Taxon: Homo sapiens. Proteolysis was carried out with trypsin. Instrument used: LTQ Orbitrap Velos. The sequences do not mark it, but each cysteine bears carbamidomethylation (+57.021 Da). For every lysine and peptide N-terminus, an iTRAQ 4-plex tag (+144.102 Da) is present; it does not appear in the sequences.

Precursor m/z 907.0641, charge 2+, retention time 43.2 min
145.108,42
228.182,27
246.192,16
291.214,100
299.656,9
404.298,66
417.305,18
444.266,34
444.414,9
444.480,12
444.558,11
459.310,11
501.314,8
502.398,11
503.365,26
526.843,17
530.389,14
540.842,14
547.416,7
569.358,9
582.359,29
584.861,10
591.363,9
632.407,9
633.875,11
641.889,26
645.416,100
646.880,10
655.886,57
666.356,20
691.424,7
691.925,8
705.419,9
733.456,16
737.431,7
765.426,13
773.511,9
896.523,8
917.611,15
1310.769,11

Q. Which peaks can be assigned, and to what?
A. 291.214 is y1 +K | 404.298 is y2 +L | 503.365 is y3 +V | 632.407 is y4 +E | 733.456 is y5 +T | 896.523 is y6 +Y | 584.861 is y7^2+ +K | 417.305 is b1 +K | 530.389 is b2 +I | 645.416 is b3 +D | 917.611 is b4 +K | 540.842 is b5^2+ +Y | 591.363 is b6^2+ +T | 1310.769 is b7 +E | 655.886 is b7^2+ | 705.419 is b8^2+ +V | 582.359 is b6-18^2+ | 646.880 is b7-18^2+ | 502.398 is a2 | 501.314 is internal-IDK | 666.356 is internal-KYTE | 145.108 is cleaved tag

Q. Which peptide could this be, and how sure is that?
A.
* KIDKYTEVLK 0.99

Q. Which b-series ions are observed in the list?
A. b1, b2, b3, b4, b5, b6, b7 and b8.

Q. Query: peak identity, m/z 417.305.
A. For m/z 417.305, the assignment is b1: the first residue (K), charge 1+.

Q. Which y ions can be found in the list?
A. y1, y2, y3, y4, y5, y6 and y7.